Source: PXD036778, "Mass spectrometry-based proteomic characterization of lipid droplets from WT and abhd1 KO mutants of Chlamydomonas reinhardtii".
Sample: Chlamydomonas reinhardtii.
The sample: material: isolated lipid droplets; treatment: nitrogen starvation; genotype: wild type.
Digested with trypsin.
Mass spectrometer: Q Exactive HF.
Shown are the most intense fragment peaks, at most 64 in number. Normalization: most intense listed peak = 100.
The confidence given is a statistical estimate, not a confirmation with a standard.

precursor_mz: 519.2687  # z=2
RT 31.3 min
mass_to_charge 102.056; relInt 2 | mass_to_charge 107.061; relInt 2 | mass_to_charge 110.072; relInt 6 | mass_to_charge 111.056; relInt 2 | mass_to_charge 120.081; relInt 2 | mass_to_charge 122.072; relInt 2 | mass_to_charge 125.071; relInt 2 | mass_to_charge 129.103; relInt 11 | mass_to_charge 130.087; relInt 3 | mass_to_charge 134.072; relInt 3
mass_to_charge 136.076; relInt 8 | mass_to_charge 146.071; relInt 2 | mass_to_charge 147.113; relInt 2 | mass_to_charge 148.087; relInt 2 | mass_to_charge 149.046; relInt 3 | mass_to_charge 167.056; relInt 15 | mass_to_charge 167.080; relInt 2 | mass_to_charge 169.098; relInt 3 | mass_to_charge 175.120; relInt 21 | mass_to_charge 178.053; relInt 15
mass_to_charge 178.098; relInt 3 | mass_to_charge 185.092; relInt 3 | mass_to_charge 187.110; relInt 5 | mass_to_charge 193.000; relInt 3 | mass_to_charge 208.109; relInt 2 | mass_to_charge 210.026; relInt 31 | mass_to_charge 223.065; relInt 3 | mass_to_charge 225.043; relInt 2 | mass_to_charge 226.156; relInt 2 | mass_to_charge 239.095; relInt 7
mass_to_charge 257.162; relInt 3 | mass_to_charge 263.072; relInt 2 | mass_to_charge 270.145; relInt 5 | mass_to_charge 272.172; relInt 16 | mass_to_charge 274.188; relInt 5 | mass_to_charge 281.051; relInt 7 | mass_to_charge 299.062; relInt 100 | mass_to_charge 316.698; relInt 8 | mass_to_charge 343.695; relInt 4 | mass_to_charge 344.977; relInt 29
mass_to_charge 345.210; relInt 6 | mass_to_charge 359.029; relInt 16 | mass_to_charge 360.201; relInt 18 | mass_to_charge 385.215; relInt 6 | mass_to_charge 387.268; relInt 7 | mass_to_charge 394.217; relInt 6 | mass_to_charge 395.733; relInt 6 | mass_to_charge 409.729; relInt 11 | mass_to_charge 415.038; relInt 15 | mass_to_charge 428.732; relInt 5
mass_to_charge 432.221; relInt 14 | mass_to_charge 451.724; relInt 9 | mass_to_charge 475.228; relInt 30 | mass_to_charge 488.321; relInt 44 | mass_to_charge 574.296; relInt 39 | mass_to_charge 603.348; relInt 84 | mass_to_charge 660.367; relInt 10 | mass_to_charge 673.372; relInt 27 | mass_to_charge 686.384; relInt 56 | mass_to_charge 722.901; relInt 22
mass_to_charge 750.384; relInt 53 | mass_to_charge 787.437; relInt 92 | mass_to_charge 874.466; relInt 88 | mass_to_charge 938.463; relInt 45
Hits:
1. VSTM[Oxidation]DTLVR	99%
PTMs: oxidation on M4; Chemical formula: C42H76N12O16S; Calculated mass: 1036.5223 Da; Mass error: +0.5 ppm; Explained intensity: 48%; Backbone bonds with an ion: 7 of 8; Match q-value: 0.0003; Measured neutral mass: 1036.523 Da
Assignments: b2-H2O = 169.098, y1 = 175.120, b2 = 187.110, y2-NH3 = 257.162, b3-H2O = 270.145, y2 = 274.188, y4 = 488.321, y5 = 603.348, y6-CH4SO = 686.384, y6 = 750.384, y7-CH4SO = 787.437, y8-CH4SO = 874.466, y8 = 938.463